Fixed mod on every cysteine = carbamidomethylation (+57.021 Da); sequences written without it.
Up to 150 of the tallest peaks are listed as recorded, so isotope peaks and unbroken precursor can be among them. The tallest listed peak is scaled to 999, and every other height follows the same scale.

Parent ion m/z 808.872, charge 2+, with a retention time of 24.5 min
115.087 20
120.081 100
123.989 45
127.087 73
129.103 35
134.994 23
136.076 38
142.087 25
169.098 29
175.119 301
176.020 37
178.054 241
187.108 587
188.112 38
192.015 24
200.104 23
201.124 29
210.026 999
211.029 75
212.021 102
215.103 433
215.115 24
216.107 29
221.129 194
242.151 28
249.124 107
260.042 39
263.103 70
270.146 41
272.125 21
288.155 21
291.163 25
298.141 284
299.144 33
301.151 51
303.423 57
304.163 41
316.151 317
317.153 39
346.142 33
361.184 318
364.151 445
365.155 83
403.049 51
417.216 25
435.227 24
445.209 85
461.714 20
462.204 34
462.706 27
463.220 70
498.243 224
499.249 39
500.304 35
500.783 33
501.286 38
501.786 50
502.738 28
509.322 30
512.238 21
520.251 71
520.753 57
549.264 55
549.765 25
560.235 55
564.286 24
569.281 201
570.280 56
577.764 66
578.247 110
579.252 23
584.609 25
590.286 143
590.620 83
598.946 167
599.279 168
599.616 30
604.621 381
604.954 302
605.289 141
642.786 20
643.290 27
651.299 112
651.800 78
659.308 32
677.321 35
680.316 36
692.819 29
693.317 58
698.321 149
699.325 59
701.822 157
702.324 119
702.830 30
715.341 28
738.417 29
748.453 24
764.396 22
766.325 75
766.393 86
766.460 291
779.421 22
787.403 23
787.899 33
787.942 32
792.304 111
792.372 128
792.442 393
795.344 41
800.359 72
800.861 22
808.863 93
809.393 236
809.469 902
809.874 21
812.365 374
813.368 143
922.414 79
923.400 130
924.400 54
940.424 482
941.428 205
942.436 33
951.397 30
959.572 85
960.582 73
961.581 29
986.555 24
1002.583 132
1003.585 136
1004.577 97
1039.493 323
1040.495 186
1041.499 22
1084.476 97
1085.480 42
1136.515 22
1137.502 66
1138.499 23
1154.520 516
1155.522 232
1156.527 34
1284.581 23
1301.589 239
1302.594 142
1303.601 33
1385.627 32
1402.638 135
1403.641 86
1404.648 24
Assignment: DVTFDVQNEAHGER [0.99]
Modified residues: none
Elemental formula: C67H101N21O26
Explained intensity: 56%
Backbone bonds with an ion: 12 of 13
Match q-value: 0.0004
Protein match: Malate dehydrogenase (Oxaloacetate-decarboxylating) (maeB, A0A0S4KVN0)
Residues whose order the peaks leave open: D1-V2
Peaks accounted for:
187.108,a2
1154.520,y10
940.424,y8
364.151,internal TFD
215.103,b2
812.365,y7
1039.493,y9
361.184,y3
316.151,b3
175.119,y1
298.141,b3-H2O
1301.589,y11
1155.522,y10 13C
498.243,y4
941.428,y8 13C
569.281,y5
221.129,internal TF-CO
1040.495,y9 13C
701.822,y12++
698.321,y6
813.368,y7 13C
1302.594,y11 13C
1402.638,y12
923.400,y8-NH3
702.324,y12++ 13C
651.299,y11++
578.247,b5
249.124,internal TF
120.081,imm. F
1403.641,y12 13C
445.209,b4-H2O
365.155,internal TFD 13C
922.414,y8-H2O
651.800,y11++ 13C
800.359,parent-NH3++
520.251,y9++
463.220,b4
263.103,internal FD
577.764,y10++
1137.502,y10-NH3
699.325,y6 13C
520.753,y9++ 13C
570.280,y5 13C
560.235,b5-H2O
924.400,y8-NH3 13C
304.163,y2
795.344,y7-NH3
317.153,b3 13C
499.249,y4 13C
188.112,a2 13C
680.316,y6-H2O
677.321,b6
1156.527,y10 13C2
462.204,y8-NH3++
1303.601,y11 13C2
299.144,b3-H2O 13C
942.436,y8 13C2
346.142,internal TFD-H2O
659.308,b6-H2O
702.830,y12++ 13C2
216.107,b2 13C
201.124,internal VT
692.819,y12-H2O++
643.290,y11-NH3++ 13C
462.706,y8-NH3++ 13C
435.227,a4
1404.648,y12 13C2
1138.499,y10-NH3 13C
579.252,b5 13C
1136.515,y10-H2O
800.861,parent-NH3++ 13C
1041.499,y9 13C2
288.155,a3
642.786,y11-NH3++
461.714,y8-H2O++

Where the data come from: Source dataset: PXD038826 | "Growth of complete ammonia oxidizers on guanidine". Material from Candidatus Nitrospira inopinata was analysed. The sample was digested using trypsin. Spectra from Q Exactive HF, fragmentation method HCD.